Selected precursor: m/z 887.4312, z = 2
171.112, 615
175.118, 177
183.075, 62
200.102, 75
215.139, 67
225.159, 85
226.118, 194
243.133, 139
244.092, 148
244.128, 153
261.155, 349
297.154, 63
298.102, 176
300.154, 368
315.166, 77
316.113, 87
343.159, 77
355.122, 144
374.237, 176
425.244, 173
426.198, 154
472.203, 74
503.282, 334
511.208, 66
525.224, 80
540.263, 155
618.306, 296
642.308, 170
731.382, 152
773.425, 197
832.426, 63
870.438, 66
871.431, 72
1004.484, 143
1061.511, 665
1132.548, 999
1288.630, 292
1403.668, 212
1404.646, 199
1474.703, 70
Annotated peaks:
b2	171.112
int. TL	215.139
int. LE	243.133
int. ADG	244.092
y2-NH3	244.128
y2	261.155
int. EAD-H2O	298.102
b3	300.154
int. EAD	316.113
int. ADGV	343.159
y3	374.237
int. DEIN	472.203
y4	503.282
b6-H2O	525.224
y5	618.306
b7	642.308
y6	731.382
y7	832.426
y9	1004.484
y10	1061.511
y11	1132.548
y13	1288.630
y14	1403.668
y15	1474.703
Best candidate: GLEADGVAGDGTLDEINK
Match confidence: confident
Molecular formula: C73H120N20O31
Calculated mass: 1772.8428 Da
Precursor mass error: +2.8 ppm
Share of listed intensity explained: 75%
Backbone bonds with an ion: 13 of 17
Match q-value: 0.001
Organism: Ruegeria pomeroyi
Measured neutral mass: 1772.848 Da
Cleavage: one end was not made by the enzyme
Residues whose order the peaks leave open: G1-L2, G6-V7, D10-G11, N17-K18

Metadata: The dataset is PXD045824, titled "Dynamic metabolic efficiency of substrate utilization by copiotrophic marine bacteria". Species in the dataset: Alteromonas macleodii and Ruegeria pomeroyi DSS-3. Digestion: trypsin. MS instrument: Orbitrap Fusion.